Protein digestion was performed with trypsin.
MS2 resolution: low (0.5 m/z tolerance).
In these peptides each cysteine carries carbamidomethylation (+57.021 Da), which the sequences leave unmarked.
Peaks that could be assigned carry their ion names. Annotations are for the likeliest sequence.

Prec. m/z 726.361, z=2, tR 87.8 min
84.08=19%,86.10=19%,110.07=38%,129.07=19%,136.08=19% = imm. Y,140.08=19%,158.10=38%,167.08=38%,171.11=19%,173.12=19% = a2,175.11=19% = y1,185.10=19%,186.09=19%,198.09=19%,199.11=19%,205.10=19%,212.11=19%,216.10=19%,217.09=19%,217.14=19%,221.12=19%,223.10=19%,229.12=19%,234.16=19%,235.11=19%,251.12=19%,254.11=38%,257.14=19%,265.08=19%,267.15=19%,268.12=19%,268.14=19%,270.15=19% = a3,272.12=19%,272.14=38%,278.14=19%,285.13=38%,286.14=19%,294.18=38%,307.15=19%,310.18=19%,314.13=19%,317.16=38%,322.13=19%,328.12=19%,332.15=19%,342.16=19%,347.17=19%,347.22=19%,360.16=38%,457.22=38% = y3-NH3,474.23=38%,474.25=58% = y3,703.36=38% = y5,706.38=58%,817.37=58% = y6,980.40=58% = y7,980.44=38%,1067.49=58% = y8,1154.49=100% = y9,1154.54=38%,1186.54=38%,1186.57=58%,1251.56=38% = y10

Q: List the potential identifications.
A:
* LSPSSYNTQLWR (confidence 0.99)

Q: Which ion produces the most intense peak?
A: That's y9 at m/z 1154.49, in other words the last 9 residues (SSYNTQLWR), charge 1+.

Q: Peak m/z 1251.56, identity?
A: The ion y10 gives the peak at m/z 1251.56; it corresponds to the last 10 residues (PSSYNTQLWR), charge 1+.

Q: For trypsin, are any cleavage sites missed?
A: No missed sites.

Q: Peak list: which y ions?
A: y1, y3, y5, y6, y7, y8, y9 and y10.